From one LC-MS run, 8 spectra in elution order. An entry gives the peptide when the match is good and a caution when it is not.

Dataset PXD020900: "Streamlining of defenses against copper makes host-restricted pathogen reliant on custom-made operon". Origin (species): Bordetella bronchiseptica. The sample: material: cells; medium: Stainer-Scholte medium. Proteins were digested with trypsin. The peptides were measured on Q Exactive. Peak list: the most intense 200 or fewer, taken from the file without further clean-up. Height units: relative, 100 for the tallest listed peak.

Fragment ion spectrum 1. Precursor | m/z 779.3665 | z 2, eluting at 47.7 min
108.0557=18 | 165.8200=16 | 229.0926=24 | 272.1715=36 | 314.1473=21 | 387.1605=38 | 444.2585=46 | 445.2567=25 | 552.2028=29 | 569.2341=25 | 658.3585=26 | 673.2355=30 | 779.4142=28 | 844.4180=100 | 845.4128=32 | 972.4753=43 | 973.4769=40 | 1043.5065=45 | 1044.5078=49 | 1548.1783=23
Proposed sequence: ASNNQAQGEVDATPR, probability 0.99
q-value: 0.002
Peak labels:
- internal-NN, 229.0926
- y2, 272.1715
- internal-NQA, 314.1473
- b4, 387.1605
- y4, 444.2585
- b6-NH3, 569.2341
- y6, 658.3585
- y8, 844.4180
- y9, 972.4753
- y9 M+1, 973.4769
- y10, 1043.5065
- y10 M+1, 1044.5078

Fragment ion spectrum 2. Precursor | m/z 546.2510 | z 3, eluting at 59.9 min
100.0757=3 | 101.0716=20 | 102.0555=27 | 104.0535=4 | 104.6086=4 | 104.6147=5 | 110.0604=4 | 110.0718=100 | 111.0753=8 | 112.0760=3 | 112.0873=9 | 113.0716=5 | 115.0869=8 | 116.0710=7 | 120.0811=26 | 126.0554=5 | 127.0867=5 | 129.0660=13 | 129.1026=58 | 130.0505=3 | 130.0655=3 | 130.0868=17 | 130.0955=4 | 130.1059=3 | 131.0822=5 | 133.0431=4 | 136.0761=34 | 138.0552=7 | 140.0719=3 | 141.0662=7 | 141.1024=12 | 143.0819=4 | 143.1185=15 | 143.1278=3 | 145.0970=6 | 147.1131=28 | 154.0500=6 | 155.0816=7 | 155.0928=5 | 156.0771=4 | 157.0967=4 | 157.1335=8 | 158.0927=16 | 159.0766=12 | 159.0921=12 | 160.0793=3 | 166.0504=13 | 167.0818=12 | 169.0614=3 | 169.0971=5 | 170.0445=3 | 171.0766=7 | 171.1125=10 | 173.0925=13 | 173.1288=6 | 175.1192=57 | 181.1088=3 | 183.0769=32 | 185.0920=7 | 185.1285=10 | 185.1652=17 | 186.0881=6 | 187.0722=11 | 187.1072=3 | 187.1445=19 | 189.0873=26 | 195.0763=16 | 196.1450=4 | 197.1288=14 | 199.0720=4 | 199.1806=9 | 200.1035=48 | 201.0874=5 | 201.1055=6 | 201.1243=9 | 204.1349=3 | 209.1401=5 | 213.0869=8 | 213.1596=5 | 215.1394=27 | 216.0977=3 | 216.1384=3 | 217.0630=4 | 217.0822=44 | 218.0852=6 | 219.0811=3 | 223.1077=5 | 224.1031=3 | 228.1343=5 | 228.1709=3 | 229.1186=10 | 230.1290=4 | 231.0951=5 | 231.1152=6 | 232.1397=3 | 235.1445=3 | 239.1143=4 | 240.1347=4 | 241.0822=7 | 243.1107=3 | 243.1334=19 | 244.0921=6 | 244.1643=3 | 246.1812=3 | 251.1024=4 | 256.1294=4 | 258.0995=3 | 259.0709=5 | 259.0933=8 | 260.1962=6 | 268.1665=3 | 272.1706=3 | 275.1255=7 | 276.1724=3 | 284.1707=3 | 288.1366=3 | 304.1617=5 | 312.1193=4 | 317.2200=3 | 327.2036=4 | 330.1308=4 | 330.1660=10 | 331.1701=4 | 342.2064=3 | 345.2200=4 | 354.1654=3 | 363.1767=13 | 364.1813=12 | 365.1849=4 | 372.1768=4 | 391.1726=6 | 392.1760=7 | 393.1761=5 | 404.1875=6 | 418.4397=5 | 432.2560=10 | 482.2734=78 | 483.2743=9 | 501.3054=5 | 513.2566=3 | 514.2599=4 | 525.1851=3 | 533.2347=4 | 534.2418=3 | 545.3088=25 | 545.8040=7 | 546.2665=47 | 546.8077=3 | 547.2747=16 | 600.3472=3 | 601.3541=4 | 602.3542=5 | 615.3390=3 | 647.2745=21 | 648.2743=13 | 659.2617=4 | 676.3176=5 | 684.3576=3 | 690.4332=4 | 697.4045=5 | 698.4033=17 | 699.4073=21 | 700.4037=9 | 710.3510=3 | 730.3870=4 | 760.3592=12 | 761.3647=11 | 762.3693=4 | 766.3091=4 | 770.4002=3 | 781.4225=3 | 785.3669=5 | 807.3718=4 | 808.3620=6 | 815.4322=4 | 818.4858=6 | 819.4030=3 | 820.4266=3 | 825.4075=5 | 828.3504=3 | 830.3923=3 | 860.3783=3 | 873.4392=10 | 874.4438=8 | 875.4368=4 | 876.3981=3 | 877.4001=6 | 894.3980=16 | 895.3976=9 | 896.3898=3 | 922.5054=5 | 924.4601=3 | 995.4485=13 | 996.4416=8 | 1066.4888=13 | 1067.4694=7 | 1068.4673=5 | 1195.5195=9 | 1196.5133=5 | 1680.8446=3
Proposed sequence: AQIEEATSD[-18.0106]YDREK, probability 0.45; alternatively AQIEEATSDYD[-18.0106]REK, probability 0.45
These differ only in where the modification sits.
Peak labels, taking the likeliest candidate:
- Q immonium, 101.0716
- E immonium, 102.0555
- R-NH3 immonium, 112.0873
- y1-H2O, 129.1026
- y1-NH3, 130.0868
- Y immonium, 136.0761
- y1, 147.1131
- b2-NH3, 183.0769
- b2, 200.1035
- b2 M+1, 201.1055
- y6²⁺, 404.1875
- y3, 432.2560
- y5, 710.3510
- y6, 807.3718
- b8, 830.3923
- y7-H2O, 876.3981
- y7, 894.3980
- y7 M+1, 895.3976
- y8, 995.4485
- y9, 1066.4888
- y10, 1195.5195
- y10 M+1, 1196.5133

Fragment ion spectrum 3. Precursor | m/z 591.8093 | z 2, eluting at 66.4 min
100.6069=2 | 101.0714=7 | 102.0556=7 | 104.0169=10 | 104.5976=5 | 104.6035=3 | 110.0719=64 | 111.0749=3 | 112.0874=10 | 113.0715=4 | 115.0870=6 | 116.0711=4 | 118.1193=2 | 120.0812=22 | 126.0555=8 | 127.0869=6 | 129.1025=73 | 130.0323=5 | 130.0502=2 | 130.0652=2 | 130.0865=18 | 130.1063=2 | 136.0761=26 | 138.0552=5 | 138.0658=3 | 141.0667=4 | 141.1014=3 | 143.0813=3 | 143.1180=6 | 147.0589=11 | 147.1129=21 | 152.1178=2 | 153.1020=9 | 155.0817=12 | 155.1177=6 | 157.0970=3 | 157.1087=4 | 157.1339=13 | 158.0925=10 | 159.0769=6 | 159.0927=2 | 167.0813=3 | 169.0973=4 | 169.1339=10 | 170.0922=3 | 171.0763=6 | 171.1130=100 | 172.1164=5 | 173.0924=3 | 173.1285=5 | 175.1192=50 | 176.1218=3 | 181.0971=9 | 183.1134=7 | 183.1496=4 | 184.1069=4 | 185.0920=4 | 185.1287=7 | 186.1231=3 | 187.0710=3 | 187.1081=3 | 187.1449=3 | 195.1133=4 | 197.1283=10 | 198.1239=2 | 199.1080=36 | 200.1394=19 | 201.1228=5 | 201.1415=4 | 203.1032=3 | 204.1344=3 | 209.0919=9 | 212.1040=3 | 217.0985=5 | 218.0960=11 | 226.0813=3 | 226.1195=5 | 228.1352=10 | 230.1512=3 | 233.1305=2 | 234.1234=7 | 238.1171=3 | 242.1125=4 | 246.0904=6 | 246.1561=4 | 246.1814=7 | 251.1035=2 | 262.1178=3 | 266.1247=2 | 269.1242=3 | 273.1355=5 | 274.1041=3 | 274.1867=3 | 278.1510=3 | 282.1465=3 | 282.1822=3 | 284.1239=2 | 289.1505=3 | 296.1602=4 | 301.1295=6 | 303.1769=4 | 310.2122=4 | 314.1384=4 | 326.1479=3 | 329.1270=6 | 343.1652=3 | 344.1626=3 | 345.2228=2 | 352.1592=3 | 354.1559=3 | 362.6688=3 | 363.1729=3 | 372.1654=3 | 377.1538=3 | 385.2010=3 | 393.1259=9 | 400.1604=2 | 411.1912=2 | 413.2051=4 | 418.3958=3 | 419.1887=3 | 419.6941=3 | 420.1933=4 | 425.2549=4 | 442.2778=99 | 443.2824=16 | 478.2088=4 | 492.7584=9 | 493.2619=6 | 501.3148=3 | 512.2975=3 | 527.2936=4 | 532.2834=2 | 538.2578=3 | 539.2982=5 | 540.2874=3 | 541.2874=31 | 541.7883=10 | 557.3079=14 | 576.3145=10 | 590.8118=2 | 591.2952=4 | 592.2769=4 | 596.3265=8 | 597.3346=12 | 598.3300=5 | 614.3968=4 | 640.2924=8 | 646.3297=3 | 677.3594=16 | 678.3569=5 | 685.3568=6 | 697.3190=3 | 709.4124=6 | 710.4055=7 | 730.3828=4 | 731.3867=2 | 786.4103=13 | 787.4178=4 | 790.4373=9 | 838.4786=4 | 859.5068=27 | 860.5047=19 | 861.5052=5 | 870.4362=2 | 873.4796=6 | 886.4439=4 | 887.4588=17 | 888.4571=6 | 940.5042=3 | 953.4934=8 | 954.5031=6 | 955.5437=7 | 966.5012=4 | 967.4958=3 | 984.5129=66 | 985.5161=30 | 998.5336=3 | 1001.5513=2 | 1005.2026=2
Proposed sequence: TPPTTQN[+0.9840]GPLR, probability 0.99
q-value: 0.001
Peak labels:
- Q immonium, 101.0714
- R-NH3 immonium, 112.0874
- y1-H2O, 157.1087
- y1-NH3, 158.0925
- a2, 171.1130
- a2 M+1, 172.1164
- y1, 175.1192
- y1 M+1, 176.1218
- b2-H2O, 181.0971
- b2, 199.1080
- b3-H2O, 278.1510
- b3, 296.1602
- y4-NH3, 425.2549
- y4, 442.2778
- y4 M+1, 443.2824
- y9²⁺, 492.7584
- y9²⁺ M+1, 493.2619
- y10-H2O²⁺, 532.2834
- y10²⁺, 541.2874
- y10²⁺ M+1, 541.7883
- y5, 557.3079
- internal-PPTTQN[+0.9840], 640.2924
- y6, 685.3568
- y7, 786.4103
- y7 M+1, 787.4178
- y8-NH3, 870.4362
- y8, 887.4588
- y8 M+1, 888.4571
- y9-H2O, 966.5012
- y9-H2O M+1, 967.4958
- y9, 984.5129
- y9 M+1, 985.5161

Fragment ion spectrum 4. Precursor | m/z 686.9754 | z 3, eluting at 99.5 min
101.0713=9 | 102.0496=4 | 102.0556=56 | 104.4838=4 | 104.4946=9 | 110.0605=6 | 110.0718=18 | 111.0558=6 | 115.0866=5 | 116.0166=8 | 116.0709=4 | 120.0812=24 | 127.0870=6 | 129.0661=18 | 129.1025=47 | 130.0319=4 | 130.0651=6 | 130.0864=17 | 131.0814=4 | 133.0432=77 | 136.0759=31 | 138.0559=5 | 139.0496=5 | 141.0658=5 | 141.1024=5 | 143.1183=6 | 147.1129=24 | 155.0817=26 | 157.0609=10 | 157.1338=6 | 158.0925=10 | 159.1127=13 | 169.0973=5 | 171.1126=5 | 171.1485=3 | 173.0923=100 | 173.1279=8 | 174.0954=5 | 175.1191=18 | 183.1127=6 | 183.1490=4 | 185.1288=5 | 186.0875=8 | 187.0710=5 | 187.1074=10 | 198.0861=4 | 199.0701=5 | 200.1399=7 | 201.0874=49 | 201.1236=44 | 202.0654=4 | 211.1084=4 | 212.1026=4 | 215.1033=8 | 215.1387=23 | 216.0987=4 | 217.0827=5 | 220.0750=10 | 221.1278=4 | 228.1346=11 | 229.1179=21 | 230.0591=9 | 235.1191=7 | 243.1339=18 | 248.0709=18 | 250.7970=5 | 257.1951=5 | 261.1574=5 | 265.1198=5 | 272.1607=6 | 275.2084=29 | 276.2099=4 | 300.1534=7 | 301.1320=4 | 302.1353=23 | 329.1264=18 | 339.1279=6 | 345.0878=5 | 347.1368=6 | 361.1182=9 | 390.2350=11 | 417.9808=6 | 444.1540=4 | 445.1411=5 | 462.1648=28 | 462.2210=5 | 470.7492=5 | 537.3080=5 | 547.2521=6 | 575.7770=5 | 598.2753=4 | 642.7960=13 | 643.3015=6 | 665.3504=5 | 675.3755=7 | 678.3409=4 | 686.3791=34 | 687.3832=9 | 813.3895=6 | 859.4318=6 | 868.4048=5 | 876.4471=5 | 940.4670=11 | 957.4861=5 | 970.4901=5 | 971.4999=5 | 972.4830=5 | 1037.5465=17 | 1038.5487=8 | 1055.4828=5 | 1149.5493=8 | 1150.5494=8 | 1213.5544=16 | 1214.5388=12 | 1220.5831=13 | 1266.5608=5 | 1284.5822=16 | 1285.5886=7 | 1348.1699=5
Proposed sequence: AEC[+57.0215]SVDIAGTDQM[+15.9949]QFDKK, probability 0.99
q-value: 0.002
Peak labels:
- Q immonium, 101.0713
- E immonium, 102.0556
- F immonium, 120.0812
- y1-H2O, 129.1025
- y1-NH3, 130.0864
- C(cam) immonium, 133.0432
- y1, 147.1129
- a2, 173.0923
- a2 M+1, 174.0954
- y3-NH3²⁺, 187.1074
- b2, 201.0874
- y2-H2O, 257.1951
- y2, 275.2084
- y2 M+1, 276.2099
- internal-DIA, 300.1534
- internal-SVD, 302.1353
- internal-C[+57.0215]SV-H2O, 329.1264
- internal-C[+57.0215]SV, 347.1368
- b3, 361.1182
- y3, 390.2350
- internal-C[+57.0215]SVD, 462.1648
- y7-NH3²⁺, 462.2210
- y4, 537.3080
- y10-H2O²⁺, 598.2753
- y11²⁺, 642.7960
- y11²⁺ M+1, 643.3015
- y8, 1055.4828
- y10-CH4SO, 1149.5493
- y10-CH4SO M+1, 1150.5494
- y10, 1213.5544
- y11, 1284.5822
- y11 M+1, 1285.5886

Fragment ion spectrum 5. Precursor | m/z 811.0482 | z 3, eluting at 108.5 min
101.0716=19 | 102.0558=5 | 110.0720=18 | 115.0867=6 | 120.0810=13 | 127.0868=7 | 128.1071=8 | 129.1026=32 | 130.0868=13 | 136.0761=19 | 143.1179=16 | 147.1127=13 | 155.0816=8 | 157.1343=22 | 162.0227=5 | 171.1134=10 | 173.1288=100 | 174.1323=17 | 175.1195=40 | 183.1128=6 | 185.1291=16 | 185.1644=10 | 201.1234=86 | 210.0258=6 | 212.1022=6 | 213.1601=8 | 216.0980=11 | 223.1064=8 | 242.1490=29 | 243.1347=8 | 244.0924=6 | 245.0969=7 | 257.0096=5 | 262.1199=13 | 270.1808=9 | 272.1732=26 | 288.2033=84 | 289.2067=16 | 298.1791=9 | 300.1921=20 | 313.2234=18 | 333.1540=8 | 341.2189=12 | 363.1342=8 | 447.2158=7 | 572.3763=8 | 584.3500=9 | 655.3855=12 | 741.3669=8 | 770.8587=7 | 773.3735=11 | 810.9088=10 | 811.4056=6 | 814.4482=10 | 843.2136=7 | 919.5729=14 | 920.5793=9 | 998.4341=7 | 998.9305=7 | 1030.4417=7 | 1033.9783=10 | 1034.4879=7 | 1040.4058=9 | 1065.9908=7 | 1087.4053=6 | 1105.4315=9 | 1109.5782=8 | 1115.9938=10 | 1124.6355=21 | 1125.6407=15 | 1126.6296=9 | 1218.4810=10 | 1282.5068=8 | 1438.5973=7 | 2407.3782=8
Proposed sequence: TVVAGGDGAYTATSDRDM[+15.9949]VSGDIR selected as M+1, probability 0.60
Peak labels:
- Y immonium, 136.0761
- a2, 173.1288
- a2 M+1, 174.1323
- y1, 175.1195
- b2-H2O, 183.1128
- b2, 201.1234
- internal-DGA, 244.0924
- internal-VVA, 270.1808
- y2, 288.2033
- y2 M+1, 289.2067
- b3, 300.1921

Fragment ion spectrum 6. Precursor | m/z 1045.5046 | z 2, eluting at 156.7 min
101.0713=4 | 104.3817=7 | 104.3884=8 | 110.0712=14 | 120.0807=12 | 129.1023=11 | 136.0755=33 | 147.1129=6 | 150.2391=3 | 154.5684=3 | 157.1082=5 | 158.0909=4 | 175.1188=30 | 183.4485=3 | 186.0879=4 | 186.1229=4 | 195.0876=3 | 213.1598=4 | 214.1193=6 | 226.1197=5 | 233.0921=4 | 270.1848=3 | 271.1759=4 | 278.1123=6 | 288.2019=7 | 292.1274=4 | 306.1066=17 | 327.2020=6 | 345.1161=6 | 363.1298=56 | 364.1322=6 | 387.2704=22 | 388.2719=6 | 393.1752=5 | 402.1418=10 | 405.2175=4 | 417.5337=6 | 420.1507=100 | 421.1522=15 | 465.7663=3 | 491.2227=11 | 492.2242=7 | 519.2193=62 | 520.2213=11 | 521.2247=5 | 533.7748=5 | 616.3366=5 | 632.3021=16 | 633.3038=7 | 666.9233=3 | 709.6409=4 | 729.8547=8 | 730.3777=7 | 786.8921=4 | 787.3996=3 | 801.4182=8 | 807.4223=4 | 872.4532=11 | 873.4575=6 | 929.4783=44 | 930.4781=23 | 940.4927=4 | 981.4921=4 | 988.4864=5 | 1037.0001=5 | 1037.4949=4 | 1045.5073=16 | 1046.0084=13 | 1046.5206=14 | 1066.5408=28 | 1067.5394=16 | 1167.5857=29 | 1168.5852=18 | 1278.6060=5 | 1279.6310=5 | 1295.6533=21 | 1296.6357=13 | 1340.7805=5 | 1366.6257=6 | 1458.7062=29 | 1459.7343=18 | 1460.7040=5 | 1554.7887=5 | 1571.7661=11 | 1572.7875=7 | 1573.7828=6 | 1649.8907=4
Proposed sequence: [+27.9949]-NYGGVIYQTHGAANNDVLR, probability 0.90
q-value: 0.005
Peak labels:
- Q immonium, 101.0713
- H immonium, 110.0712
- Y immonium, 136.0755
- y1-H2O, 157.1082
- y1-NH3, 158.0909
- y1, 175.1188
- internal-AN, 186.0879
- internal-HG, 195.0876
- internal-VI, 213.1598
- internal-GGV, 214.1193
- y2-NH3, 271.1759
- a2, 278.1123
- y2, 288.2019
- internal-YQ, 292.1274
- b2, 306.1066
- internal-GGVI, 327.2020
- b3-H2O, 345.1161
- b3, 363.1298
- b3 M+1, 364.1322
- y3, 387.2704
- y3 M+1, 388.2719
- internal-YQT, 393.1752
- b4-H2O, 402.1418
- b4, 420.1507
- b4 M+1, 421.1522
- a5, 491.2227
- a5 M+1, 492.2242
- b5, 519.2193
- b5 M+1, 520.2213
- b5 M+2, 521.2247
- y10²⁺, 533.7748
- y5, 616.3366
- b6, 632.3021
- b6 M+1, 633.3038
- y13²⁺, 729.8547
- y6, 730.3777
- y7, 801.4182
- y8, 872.4532
- y8 M+1, 873.4575
- y9, 929.4783
- y9 M+1, 930.4781
- parent-NH3²⁺, 1037.0001
- parent-NH3²⁺ M+1, 1037.4949
- parent²⁺, 1045.5073
- parent²⁺ M+1, 1046.0084
- y10, 1066.5408
- y10 M+1, 1067.5394
- y11, 1167.5857
- y11 M+1, 1168.5852
- y12-NH3, 1278.6060
- y12, 1295.6533
- y13, 1458.7062

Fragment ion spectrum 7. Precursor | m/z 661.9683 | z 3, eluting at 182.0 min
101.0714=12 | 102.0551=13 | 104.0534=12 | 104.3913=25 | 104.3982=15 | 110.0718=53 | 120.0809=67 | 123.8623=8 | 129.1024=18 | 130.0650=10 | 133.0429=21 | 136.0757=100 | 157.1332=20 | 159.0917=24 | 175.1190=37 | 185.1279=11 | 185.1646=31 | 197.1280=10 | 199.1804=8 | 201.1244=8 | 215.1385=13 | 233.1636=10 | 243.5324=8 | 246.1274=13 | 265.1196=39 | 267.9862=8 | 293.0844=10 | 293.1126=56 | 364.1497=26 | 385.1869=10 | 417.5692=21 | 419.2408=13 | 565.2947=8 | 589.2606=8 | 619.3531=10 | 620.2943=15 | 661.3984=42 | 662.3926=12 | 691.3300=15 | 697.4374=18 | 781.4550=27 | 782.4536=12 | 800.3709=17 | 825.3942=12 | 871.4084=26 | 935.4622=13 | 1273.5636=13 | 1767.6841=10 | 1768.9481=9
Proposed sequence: YEALFSN[+0.9840]GMVAHEDMIR, probability 0.80
Peak labels:
- E immonium, 102.0551
- M immonium, 104.0534
- H immonium, 110.0718
- F immonium, 120.0809
- Y immonium, 136.0757
- internal-AL-CO, 157.1332
- y1, 175.1190
- internal-AL, 185.1279
- a2, 265.1196
- b2, 293.1126
- b3, 364.1497
- y3, 419.2408
- y6, 800.3709
- y7, 871.4084
- y11, 1273.5636

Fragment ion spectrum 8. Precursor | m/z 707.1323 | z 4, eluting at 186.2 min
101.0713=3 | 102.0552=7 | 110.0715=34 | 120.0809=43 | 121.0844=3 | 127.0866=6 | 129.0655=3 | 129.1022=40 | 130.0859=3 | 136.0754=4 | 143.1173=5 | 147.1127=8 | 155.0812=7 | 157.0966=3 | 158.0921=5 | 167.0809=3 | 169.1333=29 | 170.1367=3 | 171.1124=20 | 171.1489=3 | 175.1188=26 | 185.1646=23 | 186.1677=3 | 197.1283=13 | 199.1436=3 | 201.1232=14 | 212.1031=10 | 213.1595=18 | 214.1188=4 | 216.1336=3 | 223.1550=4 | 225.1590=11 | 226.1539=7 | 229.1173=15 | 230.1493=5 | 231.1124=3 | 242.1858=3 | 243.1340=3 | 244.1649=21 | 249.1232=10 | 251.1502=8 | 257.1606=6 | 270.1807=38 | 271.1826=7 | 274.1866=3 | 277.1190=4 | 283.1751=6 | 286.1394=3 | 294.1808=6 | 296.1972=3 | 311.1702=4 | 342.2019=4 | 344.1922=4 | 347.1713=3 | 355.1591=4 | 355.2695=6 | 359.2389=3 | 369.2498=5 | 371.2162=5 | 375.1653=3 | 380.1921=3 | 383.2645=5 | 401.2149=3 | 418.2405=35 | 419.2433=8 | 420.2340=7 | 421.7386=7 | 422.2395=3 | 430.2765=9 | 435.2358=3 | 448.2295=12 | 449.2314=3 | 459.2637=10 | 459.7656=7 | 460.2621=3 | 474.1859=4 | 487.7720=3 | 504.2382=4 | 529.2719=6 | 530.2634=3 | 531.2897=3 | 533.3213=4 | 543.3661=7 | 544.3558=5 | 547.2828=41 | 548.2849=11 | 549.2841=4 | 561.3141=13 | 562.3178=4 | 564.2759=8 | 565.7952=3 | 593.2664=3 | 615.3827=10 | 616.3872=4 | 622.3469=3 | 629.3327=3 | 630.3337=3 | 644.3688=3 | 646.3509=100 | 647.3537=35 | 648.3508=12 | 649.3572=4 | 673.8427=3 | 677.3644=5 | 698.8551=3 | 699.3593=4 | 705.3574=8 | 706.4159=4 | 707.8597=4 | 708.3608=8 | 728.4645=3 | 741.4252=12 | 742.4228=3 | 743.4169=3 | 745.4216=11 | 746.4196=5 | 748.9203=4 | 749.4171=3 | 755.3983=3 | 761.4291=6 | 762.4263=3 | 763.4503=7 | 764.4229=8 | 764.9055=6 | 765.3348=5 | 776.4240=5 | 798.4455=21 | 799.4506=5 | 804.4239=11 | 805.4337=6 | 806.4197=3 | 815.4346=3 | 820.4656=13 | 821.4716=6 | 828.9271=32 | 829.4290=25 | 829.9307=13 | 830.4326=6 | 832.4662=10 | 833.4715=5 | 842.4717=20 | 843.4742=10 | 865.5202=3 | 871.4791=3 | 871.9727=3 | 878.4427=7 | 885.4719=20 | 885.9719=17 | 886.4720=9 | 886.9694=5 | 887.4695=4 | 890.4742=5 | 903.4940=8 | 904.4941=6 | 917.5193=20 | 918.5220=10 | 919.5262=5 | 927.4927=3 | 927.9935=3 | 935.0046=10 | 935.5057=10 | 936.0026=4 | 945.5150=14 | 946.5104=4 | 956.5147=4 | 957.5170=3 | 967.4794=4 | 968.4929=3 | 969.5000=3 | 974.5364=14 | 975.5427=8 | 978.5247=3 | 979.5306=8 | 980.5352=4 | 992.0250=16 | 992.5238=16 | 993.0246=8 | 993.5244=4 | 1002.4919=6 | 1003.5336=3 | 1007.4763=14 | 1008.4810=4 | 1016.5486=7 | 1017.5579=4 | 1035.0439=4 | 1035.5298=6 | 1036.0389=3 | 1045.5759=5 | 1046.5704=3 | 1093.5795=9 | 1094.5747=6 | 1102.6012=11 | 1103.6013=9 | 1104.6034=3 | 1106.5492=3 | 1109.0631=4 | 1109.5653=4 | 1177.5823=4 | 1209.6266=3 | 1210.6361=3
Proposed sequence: GGPVHLSLAFNPSHLEIVNPVVEGSVR selected as M+1, probability 0.99
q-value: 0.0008
Peak labels:
- E immonium, 102.0552
- H immonium, 110.0715
- F immonium, 120.0809
- F immonium M+1, 121.0844
- internal-GP-CO, 127.0866
- internal-GP, 155.0812
- y1-NH3, 158.0921
- internal-PV-CO, 169.1333
- internal-PV-CO M+1, 170.1367
- internal-VV-CO, 171.1489
- y1, 175.1188
- internal-IV-CO, 185.1646
- internal-IV-CO M+1, 186.1677
- internal-PV, 197.1283
- internal-VV, 199.1436
- internal-LS, 201.1232
- b3, 212.1031
- internal-IV, 213.1595
- internal-VN, 214.1188
- internal-HL-CO, 223.1550
- internal-VE, 229.1173
- internal-LE, 243.1340
- internal-HL, 251.1502
- y2-NH3, 257.1606
- y2, 274.1866
- a4, 283.1751
- internal-VEG, 286.1394
- internal-PVV, 296.1972
- b4, 311.1702
- internal-EIV, 342.2019
- y3-NH3, 344.1922
- internal-HLE, 380.1921
- y4-NH3, 401.2149
- y4, 418.2405
- y4 M+1, 419.2433
- a5, 420.2340
- y8²⁺, 421.7386
- y8²⁺ M+1, 422.2395
- internal-PSHL, 435.2358
- b5, 448.2295
- b5 M+1, 449.2314
- y5-H2O, 529.2719
- a6, 533.3213
- y5, 547.2828
- y5 M+1, 548.2849
- y5 M+2, 549.2841
- b6, 561.3141
- b6 M+1, 562.3178
- internal-PSHLE, 564.2759
- b7-H2O, 630.3337
- y6, 646.3509
- y6 M+1, 647.3537
- internal-PSHLEI, 677.3644
- b14-H2O²⁺, 698.8551
- b14-H2O²⁺ M+1, 699.3593
- b8-H2O, 743.4169
- y7, 745.4216
- y7 M+1, 746.4196
- y21³⁺, 755.3983
- b8, 761.4291
- b8 M+1, 762.4263
- b16²⁺, 828.9271
- b16²⁺ M+1, 829.4290
- b16²⁺ M+2, 829.9307
- b16²⁺ M+3, 830.4326
- b9, 832.4662
- b9 M+1, 833.4715
- y8, 842.4717
- y8 M+1, 843.4742
- b17²⁺, 885.4719
- b17²⁺ M+1, 885.9719
- b17²⁺ M+2, 886.4720
- b17²⁺ M+3, 886.9694
- b18²⁺, 935.0046
- b18²⁺ M+1, 935.5057
- b18²⁺ M+2, 936.0026
- y9, 956.5147
- y9 M+1, 957.5170
- b10, 979.5306
- b10 M+1, 980.5352
- b19²⁺, 992.0250
- b19²⁺ M+1, 992.5238
- b19²⁺ M+2, 993.0246
- b19²⁺ M+3, 993.5244
- b11, 1093.5795
- b11 M+1, 1094.5747